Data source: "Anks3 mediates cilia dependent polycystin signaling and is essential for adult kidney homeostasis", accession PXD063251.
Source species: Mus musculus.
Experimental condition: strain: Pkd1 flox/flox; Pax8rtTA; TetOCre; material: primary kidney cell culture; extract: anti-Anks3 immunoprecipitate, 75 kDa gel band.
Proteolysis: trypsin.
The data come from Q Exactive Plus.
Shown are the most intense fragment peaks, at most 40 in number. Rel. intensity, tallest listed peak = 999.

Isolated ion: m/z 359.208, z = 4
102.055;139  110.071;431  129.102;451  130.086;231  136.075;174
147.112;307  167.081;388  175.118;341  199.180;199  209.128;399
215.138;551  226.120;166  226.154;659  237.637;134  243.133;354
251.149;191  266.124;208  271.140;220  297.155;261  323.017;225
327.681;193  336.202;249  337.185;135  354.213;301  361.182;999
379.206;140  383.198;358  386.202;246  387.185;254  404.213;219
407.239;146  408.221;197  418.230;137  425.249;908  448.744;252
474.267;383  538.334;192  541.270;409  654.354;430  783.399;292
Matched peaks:
- y1, 147.112
- y3, 404.213
- y4, 541.270
- y4^2, 271.140
- y5, 654.354
- y5^2, 327.681
- y6, 783.399
- y7^2, 448.744
- b2, 226.154
- b3, 354.213
- b4, 425.249
- b5, 538.334
- y1-18, 129.102
- y1-17, 130.086
- y3-18, 386.202
- y3-17, 387.185
- y6-18^2, 383.198
- b2-17, 209.128
- b3-18, 336.202
- b3-17, 337.185
- b4-18, 407.239
- b4-17, 408.221
- int LE-28, 215.138
- int PQ, 226.120
- int LE, 243.133
- int LH, 251.149
- int HQ, 266.124
- int PQA, 297.155
- int LHQ, 379.206
- imm(E), 102.055
- imm(H), 110.071
Call: KPQALLELHQEK, 99%
Formula: C64H108N18O19 | Theoretical neutral mass: 1432.8038 Da | Explained intensity: 76% | Source protein: Pre-mRNA-splicing factor SLU7 (Slu7, Q8BHJ9) | Protein's organism: Mus musculus | Precursor neutral mass: 1432.803 Da